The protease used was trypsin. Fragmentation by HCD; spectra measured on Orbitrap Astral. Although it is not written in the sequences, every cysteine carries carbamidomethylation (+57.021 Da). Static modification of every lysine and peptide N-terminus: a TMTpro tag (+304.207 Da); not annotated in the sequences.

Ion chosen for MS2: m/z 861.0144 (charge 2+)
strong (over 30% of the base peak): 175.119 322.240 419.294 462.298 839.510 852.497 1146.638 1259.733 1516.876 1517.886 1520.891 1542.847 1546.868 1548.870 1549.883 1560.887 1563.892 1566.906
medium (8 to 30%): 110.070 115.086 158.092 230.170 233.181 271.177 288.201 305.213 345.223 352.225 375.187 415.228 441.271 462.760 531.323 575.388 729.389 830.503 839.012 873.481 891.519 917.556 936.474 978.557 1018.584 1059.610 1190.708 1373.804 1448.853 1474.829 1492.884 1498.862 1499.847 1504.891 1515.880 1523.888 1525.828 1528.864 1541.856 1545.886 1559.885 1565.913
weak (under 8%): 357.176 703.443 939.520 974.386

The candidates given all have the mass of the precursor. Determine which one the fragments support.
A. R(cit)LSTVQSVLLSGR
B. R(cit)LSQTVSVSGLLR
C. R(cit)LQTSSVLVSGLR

Candidate C. The matched b and y ions number 6 for A, 9 for B and 15 for C.

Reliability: fairly confident
Peak labels:
158.092	y(1)-NH3
175.119	y(1)
271.177	y(2)-NH3
288.201	y(2)
305.213	cleaved tag
345.223	y(3)
375.187	internal TSSV
415.228	y(4)-NH3
462.298	b(1)
531.323	y(5)
575.388	b(2)
703.443	b(3)
830.503	y(8)
852.497	p-NH3++
891.519	b(5)
917.556	y(9)
978.557	b(6)
1018.584	y(10)
1059.610	b(7)-H2O
1146.638	y(11)
1190.708	b(8)
1259.733	y(12)